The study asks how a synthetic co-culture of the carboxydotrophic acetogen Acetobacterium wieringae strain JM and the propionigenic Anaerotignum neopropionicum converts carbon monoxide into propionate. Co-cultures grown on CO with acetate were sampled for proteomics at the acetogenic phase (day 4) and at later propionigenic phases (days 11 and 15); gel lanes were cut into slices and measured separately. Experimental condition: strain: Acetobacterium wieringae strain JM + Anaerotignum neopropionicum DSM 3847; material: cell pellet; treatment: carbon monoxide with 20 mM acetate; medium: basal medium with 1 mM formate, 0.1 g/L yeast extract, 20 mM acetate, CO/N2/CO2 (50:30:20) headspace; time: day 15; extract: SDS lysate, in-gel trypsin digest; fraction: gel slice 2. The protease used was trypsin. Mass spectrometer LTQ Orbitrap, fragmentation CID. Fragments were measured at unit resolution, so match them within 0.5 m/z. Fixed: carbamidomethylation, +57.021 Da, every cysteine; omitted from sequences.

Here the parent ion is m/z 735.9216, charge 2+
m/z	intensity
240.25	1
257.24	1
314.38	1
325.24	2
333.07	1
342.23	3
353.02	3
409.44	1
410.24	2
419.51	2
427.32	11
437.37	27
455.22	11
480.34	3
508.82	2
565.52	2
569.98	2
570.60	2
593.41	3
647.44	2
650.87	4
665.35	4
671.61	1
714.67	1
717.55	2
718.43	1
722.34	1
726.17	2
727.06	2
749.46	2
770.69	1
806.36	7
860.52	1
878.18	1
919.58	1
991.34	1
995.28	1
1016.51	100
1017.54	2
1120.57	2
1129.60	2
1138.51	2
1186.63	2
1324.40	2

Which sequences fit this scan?
GLGGGLPIGGVLFGEK
Probability: 0.99

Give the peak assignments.
342.23 → b5
427.32 → a6
437.37 → b6-H2O
455.22 → b6
480.34 → y4
508.82 → y10 2+
593.41 → y5
650.87 → y14 2+
665.35 → b8
727.06 → parent-H2O 2+
806.36 → y8
1016.51 → y10
1017.54 → y10 isotope

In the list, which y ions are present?
y4, y5, y8, y10 and y14.

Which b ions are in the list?
b5, b6 and b8.

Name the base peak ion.
m/z 1016.51 is y10: the last 10 residues (PIGGVLFGEK), charge 1+.

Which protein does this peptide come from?
Acetylornithine aminotransferase (argD, A0A136WHW8, Anaerotignum neopropionicum), residues 253 to 268.